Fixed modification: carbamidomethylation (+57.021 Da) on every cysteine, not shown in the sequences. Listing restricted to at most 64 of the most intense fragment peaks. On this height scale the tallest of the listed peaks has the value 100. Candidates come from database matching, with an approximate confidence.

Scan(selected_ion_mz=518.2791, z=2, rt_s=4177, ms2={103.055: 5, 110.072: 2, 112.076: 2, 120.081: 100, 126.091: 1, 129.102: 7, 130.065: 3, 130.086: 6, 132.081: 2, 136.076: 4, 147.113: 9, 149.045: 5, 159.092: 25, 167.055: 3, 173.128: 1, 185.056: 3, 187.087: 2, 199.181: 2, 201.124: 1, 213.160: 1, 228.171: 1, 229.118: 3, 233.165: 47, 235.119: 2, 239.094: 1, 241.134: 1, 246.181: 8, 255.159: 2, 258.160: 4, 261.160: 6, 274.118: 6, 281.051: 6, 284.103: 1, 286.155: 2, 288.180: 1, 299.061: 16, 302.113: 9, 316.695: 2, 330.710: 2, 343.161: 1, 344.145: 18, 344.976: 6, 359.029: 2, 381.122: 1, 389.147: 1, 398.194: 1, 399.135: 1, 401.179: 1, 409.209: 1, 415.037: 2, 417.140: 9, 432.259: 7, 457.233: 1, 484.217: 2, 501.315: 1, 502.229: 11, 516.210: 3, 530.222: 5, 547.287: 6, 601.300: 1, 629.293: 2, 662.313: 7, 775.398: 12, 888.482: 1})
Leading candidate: FIIN(+0.98)DWVK
Reliability: firm, 99%
PTMs: deamidation on N4
Molecular formula: C51H74N10O13
Monoisotopic mass: 1034.5437 Da
From protein: Plasminogen activator inhibitor 1 (SERPINE1, P05121)
Position in protein: 157-164
Species: Homo sapiens
Precursor neutral mass: 1034.544 Da
Order taken from the database: none
Assignments: 120.081 -> imm F | 129.102 -> y1-H2O | 130.086 -> y1-NH3 | 147.113 -> y1 | 159.092 -> imm W | 201.124 -> internal IN(+0.98)-CO | 228.171 -> y2-H2O | 229.118 -> internal IN(+0.98) | 233.165 -> a2 | 246.181 -> y2 | 258.160 -> internal WV-CO | 261.160 -> b2 | 274.118 -> internal DW-CO | 286.155 -> internal WV | 302.113 -> internal DW | 344.145 -> internal IN(+0.98)D | 401.179 -> internal DWV | 417.140 -> internal N(+0.98)DW | 432.259 -> y3 | 516.210 -> internal N(+0.98)DWV | 530.222 -> internal IN(+0.98)DW | 547.287 -> y4 | 662.313 -> y5 | 775.398 -> y6 | 888.482 -> y7

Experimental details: Source organism: Homo sapiens. enzyme=trypsin. Precursors were fragmented using HCD.